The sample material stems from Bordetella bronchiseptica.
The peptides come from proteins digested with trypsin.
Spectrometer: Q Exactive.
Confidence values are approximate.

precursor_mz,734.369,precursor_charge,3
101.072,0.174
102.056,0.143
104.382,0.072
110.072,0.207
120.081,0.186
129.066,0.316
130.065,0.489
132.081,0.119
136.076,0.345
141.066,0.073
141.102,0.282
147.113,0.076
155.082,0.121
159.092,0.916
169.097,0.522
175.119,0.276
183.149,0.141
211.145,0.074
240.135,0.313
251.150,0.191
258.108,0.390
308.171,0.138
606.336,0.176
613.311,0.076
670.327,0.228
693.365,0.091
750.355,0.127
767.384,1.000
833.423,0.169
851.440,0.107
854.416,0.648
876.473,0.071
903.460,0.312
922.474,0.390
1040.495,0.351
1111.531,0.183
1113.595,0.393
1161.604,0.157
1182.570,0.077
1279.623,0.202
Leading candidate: LHGLNASGTAPAAWSPGYFQR
How sure: 99%
Other contenders: n/a
Chemical formula: C100H145N29O28; Monoisotopic mass: 2200.0814 Da; Explained intensity: 74%; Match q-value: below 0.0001; Protein's organism: Bordetella bronchiseptica; Measured neutral mass: 2200.085 Da
Matched peaks: 101.072 imm Q; 110.072 imm H; 120.081 imm F; 136.076 imm Y; 141.102 internal AP-CO; 155.082 internal PG; 159.092 imm W; 169.097 internal AP; 175.119 y1; 240.135 internal APA; 251.150 b2; 308.171 b3; 606.336 b6; 613.311 y4; 670.327 y5; 693.365 b7; 750.355 y6-NH3; 767.384 y6; 833.423 b9-H2O; 851.440 b9; 854.416 y7; 922.474 b10; 1040.495 y8; 1111.531 y9; 1161.604 b13; 1182.570 y10; 1279.623 y11